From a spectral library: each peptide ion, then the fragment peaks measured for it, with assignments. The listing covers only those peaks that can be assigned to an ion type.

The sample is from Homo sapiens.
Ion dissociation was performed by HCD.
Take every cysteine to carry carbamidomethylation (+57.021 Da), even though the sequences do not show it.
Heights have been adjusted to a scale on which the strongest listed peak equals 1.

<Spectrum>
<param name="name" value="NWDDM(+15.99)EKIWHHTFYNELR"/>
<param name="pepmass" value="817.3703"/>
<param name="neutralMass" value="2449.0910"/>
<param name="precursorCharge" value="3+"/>
<peak_mz>136.076 273.135 942.467 1079.526 159.092 1216.585 1043.490 841.419 175.119 540.267 1402.663 1075.485 288.203 301.130 758.380 531.260 284.102 608.796 1066.977 822.424 694.356</peak_mz>
<i>1.00 0.47 0.44 0.31 0.27 0.21 0.20 0.20 0.16 0.16 0.15 0.15 0.15 0.12 0.10 0.09 0.07 0.07 0.06 0.06 0.06</i>
<annotation>"Imm-Y" "a2" "y7" "y8" "Imm-W" "y9" "y16-CH4SO^2" "y6" "y1" "y8^2" "y10" "y16^2" "y2" "b2" "y11^2" "y8-H2O^2" "b2-NH3" "y9^2" "y16-NH3^2" "y12^2" "y5"</annotation>
</Spectrum>
Certainty: secure, 99%